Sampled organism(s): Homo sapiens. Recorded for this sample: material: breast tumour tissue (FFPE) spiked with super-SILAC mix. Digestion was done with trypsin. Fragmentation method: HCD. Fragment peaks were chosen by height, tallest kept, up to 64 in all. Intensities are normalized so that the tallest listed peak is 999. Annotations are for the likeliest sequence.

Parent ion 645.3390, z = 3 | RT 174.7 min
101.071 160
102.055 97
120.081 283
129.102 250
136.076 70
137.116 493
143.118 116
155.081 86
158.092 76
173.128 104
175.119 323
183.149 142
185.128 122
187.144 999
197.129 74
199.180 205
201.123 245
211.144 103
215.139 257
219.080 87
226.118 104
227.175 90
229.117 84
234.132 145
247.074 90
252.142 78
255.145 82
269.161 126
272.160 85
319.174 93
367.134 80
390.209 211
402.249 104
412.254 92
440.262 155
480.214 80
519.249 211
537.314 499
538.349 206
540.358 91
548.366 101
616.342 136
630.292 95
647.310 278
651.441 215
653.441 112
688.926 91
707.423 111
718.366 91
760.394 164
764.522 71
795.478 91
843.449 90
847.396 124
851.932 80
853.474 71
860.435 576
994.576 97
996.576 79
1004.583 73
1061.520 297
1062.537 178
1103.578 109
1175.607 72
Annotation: 175.119 = y_1+ | 319.174 = y_3+ | 390.209 = y_4+ | 519.249 = y_5+ | 647.310 = y_6+ | 760.394 = y_7+ | 860.435 = y_15++ | 215.139 = b_2+ | 272.160 = b_3+ | 1061.520 = b_9+ | 158.092 = y_1-NH3+ | 197.129 = b_2-H2O+ | 187.144 = a_2+ | 101.071 = imm(Q) | 102.055 = imm(E) | 120.081 = imm(F)
Peptide matches:
1. TLGVERFEEILQEAGSR	99%
Molecular formula: C83H136N24O29; Calculated mass: 1932.9905 Da; Precursor mass error: +2.4 ppm; Measured neutral mass: 1932.995 Da